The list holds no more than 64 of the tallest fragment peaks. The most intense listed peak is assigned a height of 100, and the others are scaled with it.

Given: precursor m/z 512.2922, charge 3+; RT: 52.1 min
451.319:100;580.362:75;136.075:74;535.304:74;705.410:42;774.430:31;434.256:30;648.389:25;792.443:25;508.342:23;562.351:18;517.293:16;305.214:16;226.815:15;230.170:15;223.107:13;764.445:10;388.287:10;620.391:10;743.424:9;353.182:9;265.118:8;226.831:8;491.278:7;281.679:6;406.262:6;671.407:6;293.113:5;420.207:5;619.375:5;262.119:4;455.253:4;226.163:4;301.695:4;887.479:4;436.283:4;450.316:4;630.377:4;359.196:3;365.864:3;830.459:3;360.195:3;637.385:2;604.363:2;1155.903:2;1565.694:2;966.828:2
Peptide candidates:
* [+304.2071]-ETLGSYEK[+304.2071] | almost certain, 99%
Modified residues: a TMTpro tag on the N-terminus and a TMTpro tag on K8
Matched intensity: 80%
Backbone bonds with an ion: 7 of 7
Neutral mass: 1533.855 Da
Ion assignments: 451.319 is y1, 580.362 is y2, 136.075 is immonium Y, 535.304 is b2, 705.410 is b4, 774.430 is b5-18, 434.256 is b1, 648.389 is b3, 792.443 is b5, 562.351 is y2-18, 517.293 is b2-18, 305.214 is intact tag, 764.445 is a5, 620.391 is a3, 743.424 is y3, 265.118 is internal YE-28, 281.679 is y2-18^2, 406.262 is a1, 293.113 is internal YE, 226.163 is y1^2, 887.479 is y5, 630.377 is b3-18, 830.459 is y4

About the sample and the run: Proteins were cut into peptides with trypsin. The instrument in this experiment was Orbitrap Fusion Lumos.